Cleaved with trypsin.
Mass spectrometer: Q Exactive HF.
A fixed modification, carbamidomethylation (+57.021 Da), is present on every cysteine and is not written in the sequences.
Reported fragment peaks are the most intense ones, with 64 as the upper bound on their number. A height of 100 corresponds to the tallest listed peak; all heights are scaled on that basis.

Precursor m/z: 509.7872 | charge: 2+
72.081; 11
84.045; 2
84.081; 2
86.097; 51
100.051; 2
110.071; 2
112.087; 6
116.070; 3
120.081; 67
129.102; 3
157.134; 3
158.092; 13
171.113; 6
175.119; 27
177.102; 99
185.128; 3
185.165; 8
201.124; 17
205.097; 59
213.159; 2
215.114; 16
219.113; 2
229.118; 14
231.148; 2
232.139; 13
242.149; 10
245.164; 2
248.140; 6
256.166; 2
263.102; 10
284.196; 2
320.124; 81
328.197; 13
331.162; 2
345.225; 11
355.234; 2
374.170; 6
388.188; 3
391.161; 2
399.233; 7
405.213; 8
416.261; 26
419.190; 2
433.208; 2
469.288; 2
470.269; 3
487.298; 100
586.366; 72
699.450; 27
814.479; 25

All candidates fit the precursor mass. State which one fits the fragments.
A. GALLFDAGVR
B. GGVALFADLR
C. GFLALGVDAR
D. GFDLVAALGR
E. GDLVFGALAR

Answer: D, GFDLVAALGR. In terms of matched b and y ions, the counts are 3 for A, 1 for B, 3 for C, 11 for D and 2 for E.

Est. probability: 99%
Interpreted peaks:
- 72.08: imm. V
- 86.10: imm. L/I
- 112.09: imm. R-NH3
- 120.08: imm. F
- 157.13: int AL-CO
- 158.09: y(1)-NH3
- 171.11: int VA
- 175.12: y(1)
- 177.10: a(2)
- 185.13: int AL
- 185.17: int LV-CO
- 201.12: int DL-CO
- 205.10: b(2)
- 213.16: int LV
- 215.11: y(2)-NH3
- 229.12: int DL
- 232.14: y(2)
- 242.15: int VAA
- 256.17: int AAL
- 263.10: int FD
- 284.20: int LVA
- 320.12: b(3)
- 328.20: y(3)-NH3
- 345.23: y(3)
- 355.23: int LVAA
- 399.23: y(4)-NH3
- 405.21: a(4)
- 416.26: y(4)
- 433.21: b(4)
- 470.27: y(5)-NH3
- 487.30: y(5)
- 586.37: y(6)
- 699.45: y(7)
- 814.48: y(8)